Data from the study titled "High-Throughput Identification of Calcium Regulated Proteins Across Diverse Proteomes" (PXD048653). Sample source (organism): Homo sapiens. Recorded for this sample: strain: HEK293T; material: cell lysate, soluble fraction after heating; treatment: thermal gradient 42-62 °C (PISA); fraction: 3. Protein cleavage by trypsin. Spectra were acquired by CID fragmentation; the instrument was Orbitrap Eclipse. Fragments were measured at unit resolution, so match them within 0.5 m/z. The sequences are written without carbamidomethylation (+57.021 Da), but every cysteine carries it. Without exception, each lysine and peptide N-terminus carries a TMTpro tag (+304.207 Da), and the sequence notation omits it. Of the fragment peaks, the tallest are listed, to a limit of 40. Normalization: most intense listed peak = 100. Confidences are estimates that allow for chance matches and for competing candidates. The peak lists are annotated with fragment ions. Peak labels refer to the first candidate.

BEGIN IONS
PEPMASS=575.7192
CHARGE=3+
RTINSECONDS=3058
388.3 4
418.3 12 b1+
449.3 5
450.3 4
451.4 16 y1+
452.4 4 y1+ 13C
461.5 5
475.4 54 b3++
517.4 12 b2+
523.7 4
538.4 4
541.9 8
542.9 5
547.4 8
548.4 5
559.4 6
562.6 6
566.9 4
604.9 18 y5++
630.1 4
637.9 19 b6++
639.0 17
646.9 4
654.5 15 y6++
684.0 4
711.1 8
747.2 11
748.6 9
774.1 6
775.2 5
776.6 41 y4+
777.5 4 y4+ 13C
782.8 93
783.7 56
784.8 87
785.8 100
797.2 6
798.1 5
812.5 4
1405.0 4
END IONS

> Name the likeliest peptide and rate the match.
1. LVKPVEK - 98%

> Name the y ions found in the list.
y1, y4, y5 and y6.

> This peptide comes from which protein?
Sterile alpha motif domain-containing protein 9 (SAMD9, Q5K651), residues 1404 to 1410.

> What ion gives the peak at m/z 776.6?
At m/z 776.6 the ion is y4+, which denotes the last 4 residues (PVEK), charge 1+.